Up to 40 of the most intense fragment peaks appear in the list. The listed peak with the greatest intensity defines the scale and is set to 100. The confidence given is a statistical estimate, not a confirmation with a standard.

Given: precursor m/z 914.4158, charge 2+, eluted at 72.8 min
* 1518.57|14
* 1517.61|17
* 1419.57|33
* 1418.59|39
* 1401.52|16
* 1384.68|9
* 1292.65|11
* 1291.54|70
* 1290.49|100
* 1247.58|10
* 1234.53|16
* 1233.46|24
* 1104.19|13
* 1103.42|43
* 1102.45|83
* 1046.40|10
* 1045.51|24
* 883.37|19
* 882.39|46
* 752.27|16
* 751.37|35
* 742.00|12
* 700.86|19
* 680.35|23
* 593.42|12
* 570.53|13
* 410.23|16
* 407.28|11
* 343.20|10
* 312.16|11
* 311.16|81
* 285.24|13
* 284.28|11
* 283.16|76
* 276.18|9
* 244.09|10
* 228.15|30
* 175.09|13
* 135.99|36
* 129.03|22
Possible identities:
#1 YFVQGMGYMASSVMTR, very high, 99%
Elemental formula: C80H122N20O23S3
Monoisotopic mass: 1826.8154 Da
Intensity explained: 80%
Bond coverage: 13 of 15
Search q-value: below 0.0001
Protein's organism: Xenopus laevis
Annotated peaks: 175.09 y1; 276.18 y2; 407.28 y3; 593.42 y5; 680.35 y6; 751.37 y7; 882.39 y8; 1045.51 y9; 1102.45 y10; 1233.46 y11; 1290.49 y12; 1418.59 y13; 1517.61 y14; 311.16 b2; 410.23 b3; 1401.52 y13-NH3; 700.86 y13-H2O^2; 283.16 a2; 752.27 y7 isotope; 883.37 y8 isotope; 1046.40 y9 isotope; 1103.42 y10 isotope; 1234.53 y11 isotope; 1291.54 y12 isotope; 1419.57 y13 isotope; 1518.57 y14 isotope

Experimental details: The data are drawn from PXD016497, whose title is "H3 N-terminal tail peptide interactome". The sample originates from Xenopus laevis. Sample conditions: material: egg extract; extract: biotinylated H3.3 N-terminal tail peptide pull-down, streptavidin beads. The sample was digested using trypsin. The instrument in this experiment was Orbitrap Fusion; ions were fragmented by HCD. Low-resolution MS/MS; allow 0.5 m/z on fragment masses.